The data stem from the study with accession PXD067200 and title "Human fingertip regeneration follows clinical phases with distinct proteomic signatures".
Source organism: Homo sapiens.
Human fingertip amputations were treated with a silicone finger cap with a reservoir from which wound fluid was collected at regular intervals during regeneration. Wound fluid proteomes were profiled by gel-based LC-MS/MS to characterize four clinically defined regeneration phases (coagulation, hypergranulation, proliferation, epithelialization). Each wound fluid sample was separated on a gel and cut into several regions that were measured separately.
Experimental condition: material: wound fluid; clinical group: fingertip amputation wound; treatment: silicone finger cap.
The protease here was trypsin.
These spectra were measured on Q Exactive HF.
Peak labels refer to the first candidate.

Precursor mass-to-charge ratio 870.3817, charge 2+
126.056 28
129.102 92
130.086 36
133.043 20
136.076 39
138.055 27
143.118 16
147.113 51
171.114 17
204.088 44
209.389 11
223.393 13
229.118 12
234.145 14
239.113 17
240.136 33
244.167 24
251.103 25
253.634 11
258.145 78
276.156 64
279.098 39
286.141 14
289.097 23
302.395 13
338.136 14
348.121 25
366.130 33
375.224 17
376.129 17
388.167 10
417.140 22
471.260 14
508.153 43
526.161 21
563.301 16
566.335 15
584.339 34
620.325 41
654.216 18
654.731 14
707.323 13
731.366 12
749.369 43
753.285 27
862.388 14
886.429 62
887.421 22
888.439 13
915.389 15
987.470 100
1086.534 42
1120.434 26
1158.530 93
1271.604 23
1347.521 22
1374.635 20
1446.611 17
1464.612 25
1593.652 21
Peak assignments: 147.113 -> y1 +K; 276.156 -> y2 +E; 375.224 -> y3 +V; 563.301 -> y5 +ST; 620.325 -> y6 +G; 749.369 -> y7 +E; 886.429 -> y8 +H; 987.470 -> y9 +T; 1086.534 -> y10 +V; 1374.635 -> y12 +C[Carbamidomethyl]Q; 279.098 -> b2 +S[Formyl]Y; 366.130 -> b3 +S; 526.161 -> b4 +C[Carbamidomethyl]; 654.216 -> b5 +Q; 753.285 -> b6 +V; 1120.434 -> b9 +THE; 1464.612 -> b13; 1593.652 -> b14 +E; 129.102 -> y1-H2O; 130.086 -> y1-NH3; 258.145 -> y2-H2O; 348.121 -> b3-H2O; 508.153 -> b4-H2O; 1347.521 -> b12-H2O; 1446.611 -> b13-H2O; 251.103 -> a2; 338.136 -> a3; 229.118 -> internal VE; 239.113 -> internal TH; 289.097 -> internal C[Carbamidomethyl]Q; 376.129 -> internal SC[Carbamidomethyl]Q; 388.167 -> internal C[Carbamidomethyl]QV; 133.043 -> C(cam) immonium; 136.076 -> Y immonium
Possible identities: {"S[Formyl]YSC[Carbamidomethyl]QVTHEGSTVEK": "40%", "[Formyl]-SYSC[Carbamidomethyl]QVTHEGSTVEK": "30%", "SYS[Formyl]C[Carbamidomethyl]QVTHEGSTVEK": "15%"}
These differ only in where the modification sits.
Measured neutral mass: 1738.749 Da